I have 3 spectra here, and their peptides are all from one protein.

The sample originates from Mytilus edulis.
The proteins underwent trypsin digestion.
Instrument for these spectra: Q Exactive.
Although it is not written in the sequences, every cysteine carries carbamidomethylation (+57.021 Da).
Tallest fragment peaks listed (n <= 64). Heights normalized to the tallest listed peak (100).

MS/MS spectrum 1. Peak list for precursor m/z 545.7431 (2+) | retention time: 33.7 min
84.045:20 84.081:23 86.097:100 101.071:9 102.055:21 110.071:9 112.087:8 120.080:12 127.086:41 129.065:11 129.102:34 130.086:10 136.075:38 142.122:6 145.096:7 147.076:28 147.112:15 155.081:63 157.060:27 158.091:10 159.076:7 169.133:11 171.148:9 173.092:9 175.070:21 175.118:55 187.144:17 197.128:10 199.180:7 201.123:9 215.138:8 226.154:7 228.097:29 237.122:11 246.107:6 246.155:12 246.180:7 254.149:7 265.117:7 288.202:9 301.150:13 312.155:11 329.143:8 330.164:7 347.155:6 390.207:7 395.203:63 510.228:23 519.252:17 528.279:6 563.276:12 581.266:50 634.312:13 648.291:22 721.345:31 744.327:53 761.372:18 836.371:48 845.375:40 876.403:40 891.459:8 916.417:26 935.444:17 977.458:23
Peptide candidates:
1) SSATYADGYR - 0.99
Assigned peaks: y3 = 395.203, y1 = 175.118, y6 = 744.327, y7 = 845.375, imm(Y) = 136.075, b3-H2O = 228.097, a2 = 147.076, b2-H2O = 157.060, y8 = 916.417, b2 = 175.070, y1-NH3 = 158.091, imm(R-NH3) = 112.087, b4-H2O = 329.143, b3 = 246.107, b4 = 347.155

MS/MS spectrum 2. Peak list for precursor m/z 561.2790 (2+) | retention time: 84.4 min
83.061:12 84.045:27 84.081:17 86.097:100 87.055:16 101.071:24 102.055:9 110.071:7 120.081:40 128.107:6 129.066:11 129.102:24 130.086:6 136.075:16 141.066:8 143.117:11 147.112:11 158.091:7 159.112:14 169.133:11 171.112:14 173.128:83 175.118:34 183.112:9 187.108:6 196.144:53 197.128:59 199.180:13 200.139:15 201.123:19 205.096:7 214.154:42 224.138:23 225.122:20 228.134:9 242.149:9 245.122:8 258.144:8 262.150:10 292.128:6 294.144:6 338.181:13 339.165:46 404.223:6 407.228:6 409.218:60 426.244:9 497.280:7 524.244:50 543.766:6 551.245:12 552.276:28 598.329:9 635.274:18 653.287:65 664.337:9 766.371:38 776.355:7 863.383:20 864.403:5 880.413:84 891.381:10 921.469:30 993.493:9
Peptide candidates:
1) QLNLEDFSR - 0.90
Assigned peaks: imm(L/I) = 86.097, y7 = 880.413, y5 = 653.287, y3 = 409.218, y4 = 524.244, b3-NH3 = 339.165, a2 = 214.154, imm(F) = 120.081, y6 = 766.371, y1 = 175.118, precursor-H2O²⁺ = 552.276, imm(E-H2O) = 84.045, a1 = 101.071, b2-H2O = 224.138, b2-NH3 = 225.122, y7-NH3 = 863.383, y5-H2O = 635.274, imm(N) = 87.055, LN-CO internal = 200.139, b3-H2O = 338.181, y2 = 262.150, b2 = 242.149, y8 = 993.493, LN internal = 228.134, imm(E) = 102.055, y2-NH3 = 245.122, y1-NH3 = 158.091

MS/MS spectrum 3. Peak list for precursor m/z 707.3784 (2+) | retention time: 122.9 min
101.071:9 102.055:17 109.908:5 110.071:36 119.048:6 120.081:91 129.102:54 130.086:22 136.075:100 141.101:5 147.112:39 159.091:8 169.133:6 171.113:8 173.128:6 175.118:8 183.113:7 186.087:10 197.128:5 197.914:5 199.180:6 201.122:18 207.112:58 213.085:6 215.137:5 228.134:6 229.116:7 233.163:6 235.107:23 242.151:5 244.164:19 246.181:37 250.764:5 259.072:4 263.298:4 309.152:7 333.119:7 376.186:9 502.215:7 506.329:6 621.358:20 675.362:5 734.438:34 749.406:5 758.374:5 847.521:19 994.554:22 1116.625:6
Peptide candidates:
1) AYGQM[+15.9949]LLDFIVK - 0.99
Assigned peaks: imm(Y) = 136.075, imm(F) = 120.081, a2 = 207.112, y1-H2O = 129.102, y1 = 147.112, y2 = 246.181, y6 = 734.438, b2 = 235.107, y1-NH3 = 130.086, y8 = 994.554, y5 = 621.358, y7 = 847.521, LD-CO internal = 201.122, GQ internal = 186.087, imm(Q) = 101.071, LDF internal = 376.186, LD internal = 229.116, GQM[+15.9949] internal = 333.119, y4 = 506.329

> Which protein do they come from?
Uncharacterized protein (MEDL_18128, A0A8S3RA81).

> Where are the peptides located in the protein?
SSATYADGYR (299-308), QLNLEDFSR (341-349), AYGQMLLDFIVK (569-580).

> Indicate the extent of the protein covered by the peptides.
31 of the 593 residues, or 5%.